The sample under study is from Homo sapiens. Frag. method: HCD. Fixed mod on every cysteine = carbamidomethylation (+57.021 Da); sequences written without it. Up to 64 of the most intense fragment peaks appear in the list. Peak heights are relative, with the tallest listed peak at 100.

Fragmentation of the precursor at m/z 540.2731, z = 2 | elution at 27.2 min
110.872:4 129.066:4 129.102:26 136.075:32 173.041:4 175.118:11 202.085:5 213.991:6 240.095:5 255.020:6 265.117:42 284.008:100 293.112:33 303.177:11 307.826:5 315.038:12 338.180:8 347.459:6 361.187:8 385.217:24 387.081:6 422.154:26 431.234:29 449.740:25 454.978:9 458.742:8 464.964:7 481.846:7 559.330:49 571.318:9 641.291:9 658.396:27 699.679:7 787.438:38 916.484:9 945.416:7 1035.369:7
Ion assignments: y1 +R at 175.12 | y3 +AG at 303.18 | y4 +Q at 431.23 | y5 +K at 559.33 | y6 +V at 658.40 | y7 +E at 787.44 | y8 +E at 916.48 | y8++ at 458.74 | b2 +YE at 293.11 | b3 +E at 422.15 | y7-H2O++ at 385.22 | y8-H2O++ at 449.74 | a2 at 265.12 | internal AG at 129.07 | Y immonium at 136.08
Peptide call: YEEVKQAGR (very strong)
Formula: C46H74N14O16
Error: -8.4 ppm
Explained intensity: 58%
Protein: Ethanolamine-phosphate cytidylyltransferase (PCYT2, Q99447)